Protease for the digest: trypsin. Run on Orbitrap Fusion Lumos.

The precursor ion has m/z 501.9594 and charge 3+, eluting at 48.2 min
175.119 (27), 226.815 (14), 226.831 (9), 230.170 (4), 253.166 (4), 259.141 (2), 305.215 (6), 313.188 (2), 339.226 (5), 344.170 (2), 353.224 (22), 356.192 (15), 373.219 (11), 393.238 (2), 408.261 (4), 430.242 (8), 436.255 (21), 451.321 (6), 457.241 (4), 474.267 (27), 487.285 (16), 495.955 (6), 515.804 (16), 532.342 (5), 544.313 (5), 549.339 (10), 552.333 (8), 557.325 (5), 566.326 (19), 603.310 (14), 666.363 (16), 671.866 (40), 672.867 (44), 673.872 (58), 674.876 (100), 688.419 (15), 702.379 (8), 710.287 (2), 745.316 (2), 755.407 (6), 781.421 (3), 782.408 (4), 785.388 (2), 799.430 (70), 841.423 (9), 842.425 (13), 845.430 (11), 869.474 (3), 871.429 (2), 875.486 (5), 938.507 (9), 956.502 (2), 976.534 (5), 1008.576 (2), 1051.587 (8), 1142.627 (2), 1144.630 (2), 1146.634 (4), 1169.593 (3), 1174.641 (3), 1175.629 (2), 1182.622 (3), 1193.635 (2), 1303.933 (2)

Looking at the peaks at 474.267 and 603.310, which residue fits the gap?
Difference 129.043, in line with glutamate (E) (residue mass 129.043).

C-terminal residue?
Arginine [R].

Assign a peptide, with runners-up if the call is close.
(tmtpro)-MLRPVETPTR, probability 99%

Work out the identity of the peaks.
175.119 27 y(1)
226.815 14 ?
226.831 9 ?
230.170 4 ?
253.166 4 ?
259.141 2 y(2)-17
305.215 6 cleaved tag
313.188 2 ?
339.226 5 ?
344.170 2 ?
353.224 22 b(3)^2
356.192 15 y(3)-17
373.219 11 y(3)
393.238 2 b(4)-17^2
408.261 4 a(1)
430.242 8 ?
436.255 21 b(1)
451.321 6 ?
457.241 4 y(4)-17
474.267 27 y(4)
487.285 16 ?
495.955 6 precursor-18^3
515.804 16 b(6)^2
532.342 5 ?
544.313 5 ?
549.339 10 b(2)
552.333 8 ?
557.325 5 b(7)-18^2
566.326 19 b(7)^2
603.310 14 y(5)
666.363 16 ?
671.866 40 ?
672.867 44 ?
673.872 58 ?
674.876 100 ?
688.419 15 b(3)-17
702.379 8 y(6)
710.287 2 ?
745.316 2 ?
755.407 6 ?
781.421 3 y(7)-18
782.408 4 y(7)-17
785.388 2 ?
799.430 70 y(7)
841.423 9 ?
842.425 13 ?
845.430 11 ?
869.474 3 ?
871.429 2 ?
875.486 5 ?
938.507 9 y(8)-17
956.502 2 ?
976.534 5 ?
1008.576 2 ?
1051.587 8 y(9)-17
1142.627 2 ?
1144.630 2 ?
1146.634 4 ?
1169.593 3 ?
1174.641 3 ?
1175.629 2 ?
1182.622 3 ?
1193.635 2 ?
1303.933 2 ?